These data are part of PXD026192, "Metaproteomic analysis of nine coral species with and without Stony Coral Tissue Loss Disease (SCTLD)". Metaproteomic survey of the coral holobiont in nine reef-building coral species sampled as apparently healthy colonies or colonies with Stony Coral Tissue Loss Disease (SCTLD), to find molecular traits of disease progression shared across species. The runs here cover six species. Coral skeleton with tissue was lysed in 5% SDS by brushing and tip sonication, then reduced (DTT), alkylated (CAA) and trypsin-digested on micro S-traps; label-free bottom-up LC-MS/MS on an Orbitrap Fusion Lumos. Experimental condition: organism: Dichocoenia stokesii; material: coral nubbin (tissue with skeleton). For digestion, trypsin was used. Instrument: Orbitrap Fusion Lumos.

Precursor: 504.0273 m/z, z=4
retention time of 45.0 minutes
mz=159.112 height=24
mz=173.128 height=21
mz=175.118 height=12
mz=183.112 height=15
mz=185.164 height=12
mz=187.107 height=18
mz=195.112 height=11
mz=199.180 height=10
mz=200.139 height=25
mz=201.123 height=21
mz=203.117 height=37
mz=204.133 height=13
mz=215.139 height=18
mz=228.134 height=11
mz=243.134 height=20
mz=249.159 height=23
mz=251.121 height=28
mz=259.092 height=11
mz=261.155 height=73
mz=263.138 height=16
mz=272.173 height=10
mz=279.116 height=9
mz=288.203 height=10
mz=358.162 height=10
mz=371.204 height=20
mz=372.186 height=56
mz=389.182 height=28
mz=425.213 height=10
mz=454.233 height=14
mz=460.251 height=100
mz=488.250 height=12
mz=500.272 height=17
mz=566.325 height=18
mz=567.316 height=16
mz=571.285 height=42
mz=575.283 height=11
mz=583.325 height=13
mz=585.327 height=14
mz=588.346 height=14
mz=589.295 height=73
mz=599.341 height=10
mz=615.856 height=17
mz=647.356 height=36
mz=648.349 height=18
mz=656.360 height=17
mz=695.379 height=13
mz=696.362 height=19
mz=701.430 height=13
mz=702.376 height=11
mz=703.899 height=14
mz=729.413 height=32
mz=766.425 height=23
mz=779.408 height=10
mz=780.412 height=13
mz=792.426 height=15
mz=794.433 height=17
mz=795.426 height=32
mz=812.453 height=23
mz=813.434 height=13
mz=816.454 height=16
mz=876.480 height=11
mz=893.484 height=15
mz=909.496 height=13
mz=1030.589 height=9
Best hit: QVKDLEVKLEELEAQGGK - probable, 90%
PTMs: none | Elemental formula: C87H149N23O31 | Theoretical neutral mass: 2012.0790 Da | Precursor error: +0.6 ppm | Matched intensity: 58% | Cleavages seen: 8 of 17 | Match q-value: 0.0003 | Precursor neutral mass: 2012.080 Da | Stretches of unproven order: Q1-V2, K3-V7, K8-E11, G17-K18
Fragment ions: y5 = 460.251 | y3 = 261.155 | y6 = 589.295 | y4-NH3 = 372.186 | y6-H2O = 571.285 | b11-H2O++ = 647.356 | b7-NH3 = 795.426 | a2 = 200.139 | b7 = 812.453 | internal-LE = 243.134 | y4-H2O = 371.204 | b6-NH3 = 696.362 | y2-NH3 = 187.107 | b5-H2O = 566.325 | internal-LE-CO = 215.139 | internal-KLEE = 500.272 | b7-H2O = 794.433 | b11++ = 656.360 | b5-NH3 = 567.316 | y16++ = 893.484 | b4-NH3 = 454.233 | b12-H2O++ = 703.899 | y2 = 204.133 | b6-H2O = 695.379 | b10-NH3++ = 583.325 | internal-EE = 259.092 | y7 = 702.376 | y4++ = 195.112 | b2 = 228.134 | internal-DLE = 358.162